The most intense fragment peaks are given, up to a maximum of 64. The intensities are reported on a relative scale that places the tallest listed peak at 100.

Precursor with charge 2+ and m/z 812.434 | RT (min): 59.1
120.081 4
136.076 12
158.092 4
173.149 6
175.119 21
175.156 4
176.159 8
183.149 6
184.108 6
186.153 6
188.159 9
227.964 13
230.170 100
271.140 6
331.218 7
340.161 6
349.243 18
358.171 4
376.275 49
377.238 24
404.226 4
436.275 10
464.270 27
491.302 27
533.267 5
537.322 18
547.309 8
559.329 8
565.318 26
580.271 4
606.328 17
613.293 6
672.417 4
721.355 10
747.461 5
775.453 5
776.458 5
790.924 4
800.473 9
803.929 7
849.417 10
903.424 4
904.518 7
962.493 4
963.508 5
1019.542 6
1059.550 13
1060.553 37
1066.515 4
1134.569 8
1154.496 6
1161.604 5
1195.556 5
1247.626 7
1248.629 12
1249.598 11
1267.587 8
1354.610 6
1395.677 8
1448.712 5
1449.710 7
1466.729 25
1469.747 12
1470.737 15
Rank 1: [+229.1629]-FSTPLQDDDK[+229.1629]
Conf.: confident, 99%
Mods: a TMT 6/10/11-plex tag on the N-terminus and a TMT 6/10/11-plex tag on K10
Theoretical neutral mass: 1622.8557 Da
Explained intensity: 51%
Bonds covered: 9 of 9
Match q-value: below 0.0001
Order not fixed by the main ion series: none
Peak assignments:
- y(1), 376.275
- y(2), 491.302
- y(3), 606.328
- y(4), 721.355
- y(5), 849.417
- y(6), 962.493
- y(7), 1059.550
- y(9), 1247.626
- b(1), 377.238
- b(2), 464.270
- b(3), 565.318
- b(5), 775.453
- b(3)-H2O, 547.309
- a(1), 349.243
- a(2), 436.275
- a(3), 537.322
- a(5), 747.461
- immonium F, 120.081
- tag ion, 230.170

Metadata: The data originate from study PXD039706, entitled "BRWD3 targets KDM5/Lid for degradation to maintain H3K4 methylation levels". Source organism: Drosophila melanogaster. Recorded for this sample: material: embryos; time: 18-24 h after egg laying; extract: anti-HA immunoprecipitation; mixed conditions: BRWD3-HA IP and Oregon-R control IP, 3 replicates each. Peptides were generated by digestion with trypsin. Which instrument and fragmentation? Orbitrap Fusion and HCD.